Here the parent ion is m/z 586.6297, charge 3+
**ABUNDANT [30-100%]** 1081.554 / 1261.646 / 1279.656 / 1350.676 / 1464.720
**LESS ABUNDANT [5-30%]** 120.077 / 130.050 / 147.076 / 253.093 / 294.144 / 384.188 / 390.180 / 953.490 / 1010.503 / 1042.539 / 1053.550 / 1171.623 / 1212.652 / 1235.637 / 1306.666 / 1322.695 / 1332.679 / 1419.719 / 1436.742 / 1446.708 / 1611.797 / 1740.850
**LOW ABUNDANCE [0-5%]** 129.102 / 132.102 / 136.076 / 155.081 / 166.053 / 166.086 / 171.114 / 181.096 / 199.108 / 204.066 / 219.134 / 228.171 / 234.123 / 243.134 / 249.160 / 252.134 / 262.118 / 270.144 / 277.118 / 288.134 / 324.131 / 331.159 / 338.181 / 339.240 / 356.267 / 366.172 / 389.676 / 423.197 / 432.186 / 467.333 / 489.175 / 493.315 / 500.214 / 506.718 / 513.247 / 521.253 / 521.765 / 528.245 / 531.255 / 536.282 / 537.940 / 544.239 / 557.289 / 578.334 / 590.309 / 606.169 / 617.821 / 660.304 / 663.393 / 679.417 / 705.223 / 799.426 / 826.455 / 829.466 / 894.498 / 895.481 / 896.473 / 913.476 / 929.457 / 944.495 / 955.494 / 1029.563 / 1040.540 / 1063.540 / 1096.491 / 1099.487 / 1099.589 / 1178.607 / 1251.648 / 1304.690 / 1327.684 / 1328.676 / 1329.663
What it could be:
1. HDAVLRFNGAPTANFQ: 0.99
Molecular formula: C78H116N24O23 | Calculated mass: 1756.8645 Da | Share of listed intensity explained: 68% | Bond coverage: 12 of 15 | Source protein: Beta-galactoside alpha-2,6-sialyltransferase 1 (ST6GAL1, P15907) | Position in protein: 205-220 | Protein's organism: Homo sapiens | Residues the ladder does not order: H1-D2, R6-N8
Assignments:
130.050: y1-NH3
147.076: y1
171.114: int(AV)
181.096: int(PT-H2O)
199.108: int(PT)
234.123: int(FN-CO)
252.134: int(APT-H2O)
253.093: b2
262.118: int(FN)
270.144: int(APT)
277.118: y2-NH3
294.144: y2
324.131: b3
338.181: b6-NH3 2+
384.188: int(PTAN)
423.197: b4
531.255: int(PTANF)
536.282: b5
660.304: y6-NH3
953.490: b8
1010.503: b9
1053.550: a10
1063.540: b10-H2O
1081.554: b10
1178.607: b11
1261.646: b12-H2O
1279.656: b12
1322.695: a13
1332.679: b13-H2O
1350.676: b13
1436.742: a14
1446.708: b14-H2O
1464.720: b14
1611.797: b15

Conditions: The sample was obtained from Homo sapiens. Experimental condition: strain: C1R.B*07:02; material: B-lymphoblastoid cells; genotype: transfected with HLA-B*07:02; treatment: uninfected; extract: HLA class I peptides immunopurified with W6/32 antibody; fraction: pool 8. Enzyme field: none; sample not digested. Recorded on Q Exactive.